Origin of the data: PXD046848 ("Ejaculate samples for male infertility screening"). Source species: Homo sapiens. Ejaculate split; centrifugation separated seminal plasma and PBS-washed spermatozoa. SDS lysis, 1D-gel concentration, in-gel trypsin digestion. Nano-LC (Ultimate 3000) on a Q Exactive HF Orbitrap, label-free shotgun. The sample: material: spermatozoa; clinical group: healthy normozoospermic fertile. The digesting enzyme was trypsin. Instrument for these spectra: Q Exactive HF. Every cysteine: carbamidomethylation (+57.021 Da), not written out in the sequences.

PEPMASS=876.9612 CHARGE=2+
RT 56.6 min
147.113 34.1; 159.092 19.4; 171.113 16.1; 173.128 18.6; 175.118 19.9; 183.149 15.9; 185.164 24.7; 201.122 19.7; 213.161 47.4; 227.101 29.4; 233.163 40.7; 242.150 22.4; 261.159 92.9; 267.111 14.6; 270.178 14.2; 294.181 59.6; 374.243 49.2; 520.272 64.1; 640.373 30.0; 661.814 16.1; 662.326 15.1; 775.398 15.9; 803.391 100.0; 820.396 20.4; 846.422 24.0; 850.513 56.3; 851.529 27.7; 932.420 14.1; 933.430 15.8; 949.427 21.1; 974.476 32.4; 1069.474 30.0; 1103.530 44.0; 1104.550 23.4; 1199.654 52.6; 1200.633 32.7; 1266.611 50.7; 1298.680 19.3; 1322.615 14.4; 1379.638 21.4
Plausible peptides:
1. IFLLYEQAQEEITR [99%]
Modifications: none | Monoisotopic mass: 1751.9094 Da | Mass error: -0.9 ppm | Bonds covered: 8 of 13 | Protein match: Testis-specific gene 10 protein (TSGA10, Q9BZW7) | Order not shown by the fragments: I1-F2, Q9-T13
Fragment assignments: {"y1": 175.12, "y6": 775.40, "y7": 846.42, "y8": 974.48, "y9": 1103.53, "y10": 1266.61, "b2": 261.16, "b3": 374.24, "a2": 233.16}